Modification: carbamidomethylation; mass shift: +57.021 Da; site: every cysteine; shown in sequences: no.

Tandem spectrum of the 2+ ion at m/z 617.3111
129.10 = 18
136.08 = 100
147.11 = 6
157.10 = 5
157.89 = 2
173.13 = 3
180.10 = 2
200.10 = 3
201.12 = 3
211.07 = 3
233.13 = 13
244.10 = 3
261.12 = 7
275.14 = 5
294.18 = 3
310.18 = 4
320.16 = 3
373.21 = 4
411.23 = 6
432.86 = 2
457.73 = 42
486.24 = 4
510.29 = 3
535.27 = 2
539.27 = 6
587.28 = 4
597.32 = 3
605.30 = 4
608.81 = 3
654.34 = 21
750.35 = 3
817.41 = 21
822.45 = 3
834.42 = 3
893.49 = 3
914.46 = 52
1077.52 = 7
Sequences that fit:
1) GVYPYGSVTYK (confident, 99%)
PTMs: none | Chemical formula: C59H84N12O17 | Intensity explained: 86% | Backbone bonds with an ion: 9 of 10 | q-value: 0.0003 | From protein: Glycogen debranching enzyme (RvY_02714-1, A0A1D1UKN9) | Organism: Ramazzottius varieornatus | Stretches of unproven order: G1-V2
Peak assignments: a2 129.10, imm. Y 136.08, y1 147.11, b2 157.10, int VT-CO 173.13, int VT 201.12, int YP-CO 233.13, int YP 261.12, y2 310.18, b3 320.16, y3 411.23, y8(2+) 457.73, y4 510.29, y9(2+) 539.27, y5 597.32, int PYGSVT 605.30, y6 654.34, y7 817.41, y8 914.46, y9 1077.52

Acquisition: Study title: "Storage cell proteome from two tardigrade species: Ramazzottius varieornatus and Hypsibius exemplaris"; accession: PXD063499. Species in the dataset: Ramazzottius varieornatus and Hypsibius exemplaris. Two tardigrade species with different desiccation tolerance were compared by proteomics of their isolated storage cells, aiming to identify protein differences that could explain the tolerance disparity. Storage cells were isolated from starved adult animals of each species. Conditions of this sample: material: storage cells; treatment: starved 48 h. The sample was digested using trypsin. The fragmentation method was HCD, and the measurements were made on Orbitrap Exploris 480.